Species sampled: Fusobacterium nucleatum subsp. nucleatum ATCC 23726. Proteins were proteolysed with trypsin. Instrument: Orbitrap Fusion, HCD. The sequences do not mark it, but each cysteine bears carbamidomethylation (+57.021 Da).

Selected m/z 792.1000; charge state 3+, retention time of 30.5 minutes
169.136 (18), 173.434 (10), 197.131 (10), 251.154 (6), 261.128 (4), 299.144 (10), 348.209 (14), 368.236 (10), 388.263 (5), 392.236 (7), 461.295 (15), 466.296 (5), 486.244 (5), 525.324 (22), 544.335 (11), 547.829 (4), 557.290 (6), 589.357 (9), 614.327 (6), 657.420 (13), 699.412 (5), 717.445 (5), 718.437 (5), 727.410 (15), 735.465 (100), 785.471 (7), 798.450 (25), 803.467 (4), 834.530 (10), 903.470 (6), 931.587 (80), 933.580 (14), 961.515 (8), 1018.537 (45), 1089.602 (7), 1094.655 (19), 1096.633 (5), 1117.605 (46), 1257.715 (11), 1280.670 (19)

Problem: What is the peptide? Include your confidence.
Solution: KLDEAGIAYGVYYPVPLHLQK, probability 99%

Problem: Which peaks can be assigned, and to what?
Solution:
internal PV-CO 169.136
internal PV 197.131
internal LH 251.154
internal YP 261.128
internal PLH 348.209
y6++ 368.236
y3 388.263
internal PLHL 461.295
y8++ 466.296
y4 525.324
internal PVPLH 544.335
y9++ 547.829
internal PLHLQ 589.357
b6 614.327
internal PVPLHL 657.420
a7 699.412
y6-NH3 718.437
b7 727.410
y6 735.465
b8 798.450
y7 834.530
y8 931.587
b9 961.515
b10 1018.537
y9 1094.655
b11 1117.605
y10 1257.715
b12 1280.670

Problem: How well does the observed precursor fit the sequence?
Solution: Error in ppm: +2.1 (calculated m/z 792.0984).

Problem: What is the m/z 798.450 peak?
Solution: m/z 798.450: b8, the first 8 residues (KLDEAGIA), charge 1+.